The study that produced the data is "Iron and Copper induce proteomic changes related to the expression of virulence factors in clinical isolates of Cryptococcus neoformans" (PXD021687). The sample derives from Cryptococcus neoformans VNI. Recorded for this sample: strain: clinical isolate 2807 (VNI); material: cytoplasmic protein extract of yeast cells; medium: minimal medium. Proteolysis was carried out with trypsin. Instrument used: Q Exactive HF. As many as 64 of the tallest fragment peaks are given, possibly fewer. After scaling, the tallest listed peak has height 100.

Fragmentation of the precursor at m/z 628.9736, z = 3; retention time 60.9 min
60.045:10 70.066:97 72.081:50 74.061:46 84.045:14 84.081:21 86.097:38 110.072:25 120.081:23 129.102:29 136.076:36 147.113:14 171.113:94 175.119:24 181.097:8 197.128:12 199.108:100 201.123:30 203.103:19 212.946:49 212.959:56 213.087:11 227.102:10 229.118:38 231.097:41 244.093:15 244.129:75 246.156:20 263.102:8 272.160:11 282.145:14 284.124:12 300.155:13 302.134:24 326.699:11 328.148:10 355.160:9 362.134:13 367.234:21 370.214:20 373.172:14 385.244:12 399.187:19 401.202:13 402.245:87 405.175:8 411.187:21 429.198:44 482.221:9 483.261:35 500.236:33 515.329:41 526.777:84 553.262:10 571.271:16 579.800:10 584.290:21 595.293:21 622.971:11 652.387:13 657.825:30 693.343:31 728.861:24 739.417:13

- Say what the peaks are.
  175.12 y1 +R, 246.16 y2 +A, 402.25 y4 +GV, 515.33 y5 +I, 652.39 y6 +H, 326.70 y6++, 739.42 y7 +S, 370.21 y7++, 483.26 y9++ +PE, 526.78 y10++ +S, 584.29 y11++ +D, 657.83 y12++ +F, 693.34 y13++ +A, 728.86 y14++ +A, 595.29 y17+++ +PTE, 199.11 b2 +TP, 300.16 b3 +T, 429.20 b4 +E, 500.24 b5 +A, 571.27 b6 +A, 181.10 b2-H2O, 282.15 b3-H2O, 411.19 b4-H2O, 482.22 b5-H2O, 553.26 b6-H2O, 74.06 a1, 171.11 a2, 272.16 a3, 401.20 a4, 622.97 parent-H2O+++, 203.10 int. TE-CO, 213.09 int. TE-H2O, 227.10 int. PE, 231.10 int. TE, 263.10 int. FD, 284.12 int. TEA-H2O, 302.13 int. TEA, 328.15 int. PTE, 373.17 int. TEAA, 399.19 int. PTEA, 405.18 int. AAFD, 60.05 imm S, 70.07 imm P, 72.08 imm V, 84.05 imm E-H2O, 86.10 imm L/I, 110.07 imm H, 120.08 imm F

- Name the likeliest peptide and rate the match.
  TPTEAAFDSPESHIGVAR 99%